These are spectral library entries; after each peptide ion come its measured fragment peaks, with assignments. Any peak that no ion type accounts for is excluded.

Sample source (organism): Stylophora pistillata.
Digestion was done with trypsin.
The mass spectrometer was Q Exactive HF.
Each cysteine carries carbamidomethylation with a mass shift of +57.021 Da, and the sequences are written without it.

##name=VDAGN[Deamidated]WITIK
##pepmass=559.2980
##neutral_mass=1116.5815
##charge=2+
n;Ion m/z;Intensity;ion
1;129.102;98;y(1)-H2O
2;130.086;73;y(1)-NH3
3;147.113;232;y(1)
4;159.077;61;DA-CO internal
5;159.092;81;imm W
6;187.072;56;DA internal
7;187.108;642;a(2)
8;215.103;903;b(2)
9;260.198;115;y(2)
10;286.140;73;b(3)
11;361.245;493;y(3)
12;430.173;73;AGN[Deamidated]W internal
13;474.330;193;y(4)
14;660.408;355;y(5)
15;775.432;116;y(6)
16;832.457;517;y(7)
17;903.493;999;y(8)
18;1000.510;84;y(9)-H2O
19;1018.521;987;y(9)
Probability correct: 99%

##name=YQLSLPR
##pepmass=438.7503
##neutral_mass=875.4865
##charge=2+
n;Ion m/z;Intensity;ion
1;136.075;999;imm Y
2;175.118;39;y(1)
3;255.143;163;y(2)-NH3
4;272.170;160;y(2)
5;275.101;81;b(2)-NH3
6;292.128;234;b(2)
7;348.211;134;y(6)-H2O 2+
8;472.285;409;y(4)
9;585.369;856;y(5)
10;696.402;263;y(6)-NH3
11;713.423;54;y(6)
Probability correct: 99%

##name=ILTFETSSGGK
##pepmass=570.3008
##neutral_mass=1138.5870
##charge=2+
n;Ion m/z;Intensity;ion
1;120.081;164;imm F
2;129.102;123;y(1)-H2O
3;199.180;799;a(2)
4;227.175;200;b(2)
5;261.154;178;y(3)
6;348.186;108;y(4)
7;435.219;159;y(5)
8;536.263;298;y(6)
9;665.308;338;y(7)
10;812.372;196;y(8)
11;913.423;999;y(9)
Probability correct: 99%

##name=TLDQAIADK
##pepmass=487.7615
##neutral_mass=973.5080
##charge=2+
n;Ion m/z;Intensity;ion
1;101.071;63;imm Q
2;129.102;90;y(1)-H2O
3;130.086;22;y(1)-NH3
4;147.113;71;y(1)
5;187.144;999;a(2)
6;215.139;183;b(2)
7;244.093;86;DQ internal
8;262.139;83;y(2)
9;315.130;177;DQA internal
10;330.166;28;b(3)
11;333.176;194;y(3)
12;428.213;33;LDQA internal
13;446.260;75;y(4)
14;517.298;100;y(5)
15;628.327;26;y(6)-NH3
16;645.357;82;y(6)
17;760.382;481;y(7)
Probability correct: 99%

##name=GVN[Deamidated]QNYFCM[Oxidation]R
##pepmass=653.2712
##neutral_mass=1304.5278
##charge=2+
n;Ion m/z;Intensity;ion
1;101.071;81;imm Q
2;129.102;854;a(2)
3;136.076;102;imm Y
4;157.097;495;b(2)
5;175.119;133;y(1)
6;243.109;71;QN internal
7;244.093;465;N[Deamidated]Q internal
8;272.124;166;b(3)
9;322.154;169;y(2)
10;343.163;83;VN[Deamidated]Q internal
11;358.136;121;N[Deamidated]QN internal
12;418.186;237;y(3)-CH4SO
13;482.185;591;y(3)
14;497.198;83;b(5)-NH3
15;521.199;84;N[Deamidated]QNY internal
16;565.255;628;y(4)-CH4SO
17;629.253;999;y(4)
18;728.318;626;y(5)-CH4SO
19;792.316;781;y(5)
20;842.361;745;y(6)-CH4SO
21;889.335;136;y(6)-NH3
22;906.359;809;y(6)
23;970.422;165;y(7)-CH4SO
24;1017.392;154;y(7)-NH3
25;1034.416;90;y(7)
26;1085.449;383;y(8)-CH4SO
27;1149.441;275;y(8)
Probability correct: 99%